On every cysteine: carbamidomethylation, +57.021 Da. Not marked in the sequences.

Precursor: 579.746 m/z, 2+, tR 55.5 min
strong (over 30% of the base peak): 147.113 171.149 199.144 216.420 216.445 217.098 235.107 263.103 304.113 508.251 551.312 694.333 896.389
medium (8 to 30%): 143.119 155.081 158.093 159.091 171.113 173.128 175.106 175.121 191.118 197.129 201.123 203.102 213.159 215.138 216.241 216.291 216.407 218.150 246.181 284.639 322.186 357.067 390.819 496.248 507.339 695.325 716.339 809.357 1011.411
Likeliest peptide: FDSDWGEFR (near certain)
Intensity explained: 30% | Backbone bonds with an ion: 7 of 8 | Precursor neutral mass: 1157.477 Da
Fragment annotation: 158.093 = y1-17 | 159.091 = imm W | 175.121 = y1 | 235.107 = a2 | 263.103 = b2 | 322.186 = y2 | 508.251 = y4 | 694.333 = y5 | 809.357 = y6 | 896.389 = y7 | 1011.411 = y8

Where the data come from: Sample species: Bos taurus. Conditions of this sample: material: anterior pituitary; treatment: high plane of nutrition; time: 21 weeks of age. Cleavage enzyme: trypsin. These are HCD spectra acquired on Q Exactive HF.